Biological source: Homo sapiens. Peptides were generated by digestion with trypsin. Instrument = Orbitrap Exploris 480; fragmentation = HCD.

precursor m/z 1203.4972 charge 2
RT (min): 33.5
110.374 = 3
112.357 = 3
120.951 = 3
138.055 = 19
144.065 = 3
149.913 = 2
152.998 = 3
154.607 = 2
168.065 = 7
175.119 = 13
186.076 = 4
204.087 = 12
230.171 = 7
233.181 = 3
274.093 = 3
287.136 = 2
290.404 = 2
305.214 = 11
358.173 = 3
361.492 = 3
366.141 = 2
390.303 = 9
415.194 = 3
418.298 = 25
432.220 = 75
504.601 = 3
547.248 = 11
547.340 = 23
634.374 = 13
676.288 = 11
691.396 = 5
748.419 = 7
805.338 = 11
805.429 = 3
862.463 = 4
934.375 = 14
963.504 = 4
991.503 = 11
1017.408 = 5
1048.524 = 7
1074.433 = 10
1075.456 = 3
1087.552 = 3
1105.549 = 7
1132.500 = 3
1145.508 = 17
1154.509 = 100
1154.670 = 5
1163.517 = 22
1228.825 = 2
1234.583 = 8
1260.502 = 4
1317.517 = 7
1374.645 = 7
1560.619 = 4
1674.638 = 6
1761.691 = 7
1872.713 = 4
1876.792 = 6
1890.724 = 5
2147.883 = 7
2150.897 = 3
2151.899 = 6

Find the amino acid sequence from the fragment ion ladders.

Given a precursor m/z of 1203.4972 and a charge of 2+, the neutral mass equals 2404.980 Da.

We read the y series from the C-terminus, starting from water plus a proton (19.018):
y1 175.119: +156.101 = R
y? 432.220: +257.101 = a gap (could be A + W, or C(+57.02) + P, or E + Q, in either order)
y? 547.248: +115.028 = D
y? 676.288: +129.040 = E
y? 805.338: +129.050 = E
y? 934.375: +129.037 = E
The last y ion falls 1471.61 short of MH+, which corresponds to a stretch of undetermined residues

b ions read from the N-terminal end; the starting point is a proton (1.007):
b1 418.298: +417.291 = L/I with the terminal +304.21
b2 547.340: +129.042 = E
b3 634.374: +87.034 = S
b4 691.396: +57.022 = G
b5 748.419: +57.023 = G
b6 805.429: +57.010 = G
b7 862.463: +57.034 = G
b8 991.503: +129.040 = E
b9 1048.524: +57.021 = G
b10 1105.549: +57.025 = G
b11 1234.583: +129.034 = E

Given the precursor mass, the b ion at 1234.583 and the y ion at 934.375 break bonds that are 238.04 apart: a stretch of undetermined residues

Together the steps give [TMTpro]-LESGGGGEGGE<238.04>EEED<257.101>R, with each open stretch written as its mass. Read L as L or I.

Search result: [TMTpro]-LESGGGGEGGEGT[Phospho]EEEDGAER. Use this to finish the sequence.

238.04 Da is GT[Phospho], whose residues add up to 238.035.
257.101 Da is GAE, whose residues add up to 257.101.
Total: 2404.983 Da calculated, 2404.980 Da from the precursor.

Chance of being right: 0.99
Assigned peaks: [(175.12, "y1"), (432.22, "y4"), (547.25, "y5"), (676.29, "y6"), (805.34, "y7"), (934.38, "y8"), (418.30, "b1"), (547.34, "b2"), (634.37, "b3"), (691.40, "b4"), (748.42, "b5"), (805.43, "b6"), (862.46, "b7"), (991.50, "b8"), (1048.52, "b9"), (1105.55, "b10"), (1234.58, "b11"), (287.14, "y2-NH3"), (358.17, "y3-NH3"), (415.19, "y4-NH3"), (1017.41, "y9-H3PO4"), (1074.43, "y10-H3PO4"), (1260.50, "y12-H3PO4"), (1317.52, "y13-H3PO4"), (1560.62, "y16-H3PO4"), (1674.64, "y18-H3PO4"), (1761.69, "y19-H3PO4"), (1890.72, "y20-H3PO4"), (1374.65, "b13-H3PO4"), (1876.79, "b17-H3PO4"), (390.30, "a1"), (963.50, "a8"), (1154.51, "parent-H3PO4^2"), (305.21, "intact tag")]